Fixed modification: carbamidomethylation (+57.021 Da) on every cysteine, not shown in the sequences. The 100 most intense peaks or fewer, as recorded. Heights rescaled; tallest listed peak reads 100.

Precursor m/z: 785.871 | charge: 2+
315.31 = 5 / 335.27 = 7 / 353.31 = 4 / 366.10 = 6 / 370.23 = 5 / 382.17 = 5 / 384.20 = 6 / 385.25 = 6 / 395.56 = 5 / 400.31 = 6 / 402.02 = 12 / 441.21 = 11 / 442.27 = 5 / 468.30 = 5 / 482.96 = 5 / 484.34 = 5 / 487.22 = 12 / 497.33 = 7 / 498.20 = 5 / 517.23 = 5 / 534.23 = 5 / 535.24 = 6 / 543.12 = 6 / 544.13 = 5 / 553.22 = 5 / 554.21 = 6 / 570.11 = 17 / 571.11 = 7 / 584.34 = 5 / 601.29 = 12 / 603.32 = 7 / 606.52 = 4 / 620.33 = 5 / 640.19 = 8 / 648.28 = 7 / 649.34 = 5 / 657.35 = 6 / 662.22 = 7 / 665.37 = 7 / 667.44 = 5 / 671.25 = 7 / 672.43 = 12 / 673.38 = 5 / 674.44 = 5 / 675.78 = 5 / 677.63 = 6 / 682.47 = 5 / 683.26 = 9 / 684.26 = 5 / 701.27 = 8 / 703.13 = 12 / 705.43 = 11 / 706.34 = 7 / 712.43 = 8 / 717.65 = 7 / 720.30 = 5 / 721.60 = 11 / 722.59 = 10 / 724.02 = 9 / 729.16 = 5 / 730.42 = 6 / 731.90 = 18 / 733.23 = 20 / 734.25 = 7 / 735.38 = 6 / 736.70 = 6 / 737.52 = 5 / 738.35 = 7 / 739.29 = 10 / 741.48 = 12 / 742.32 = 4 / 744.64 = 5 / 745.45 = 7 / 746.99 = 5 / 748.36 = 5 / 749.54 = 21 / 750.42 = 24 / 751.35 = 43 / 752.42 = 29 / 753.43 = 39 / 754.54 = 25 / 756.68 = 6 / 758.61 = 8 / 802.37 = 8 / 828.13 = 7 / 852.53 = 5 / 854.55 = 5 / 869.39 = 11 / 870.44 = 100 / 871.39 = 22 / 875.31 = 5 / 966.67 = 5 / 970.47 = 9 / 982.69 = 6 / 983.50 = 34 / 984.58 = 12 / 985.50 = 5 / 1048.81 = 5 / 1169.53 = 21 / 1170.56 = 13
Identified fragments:
400.31 y3 +QSR(+10.01)
487.22 y4 +S
601.29 y5 +N
672.43 y6 +A
870.44 y8 +TP
983.50 y9 +L
1169.53 y11 +GE
721.60 y14++ +GSQ
402.02 b4
701.27 b7 +GEL
802.37 b8 +T
970.47 b10 +PA
382.17 y3-H2O
751.35 y7-H2O
384.20 b4-H2O
441.21 b5-H2O
570.11 b6-H2O
683.26 b7-H2O
871.39 y8 M+1
984.58 y9 M+1
1170.56 y11 M+1
Candidate peptides:
1) EGSQGELTPANSQSR(+10.01), near certain, 99%
Theoretical neutral mass: 1569.7258 Da; Cleavages seen: 9 of 14; Protein: COP9 signalosome complex subunit 1 (GPS1, Q13098)

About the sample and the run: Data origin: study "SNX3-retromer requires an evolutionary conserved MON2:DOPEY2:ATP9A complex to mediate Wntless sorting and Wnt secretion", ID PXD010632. Species: Homo sapiens. SILAC-labelled (light/medium/heavy) RPE-1 cells lysed in NP40 buffer; GFP nanotrap immunoisolation; pooled beads eluted in LDS buffer; SDS-PAGE separation; LC-MS/MS on LTQ Orbitrap Velos. The digestion used trypsin. Fragmentation by CID; spectra measured on LTQ Orbitrap Velos. Fragment tolerance: 0.5 m/z.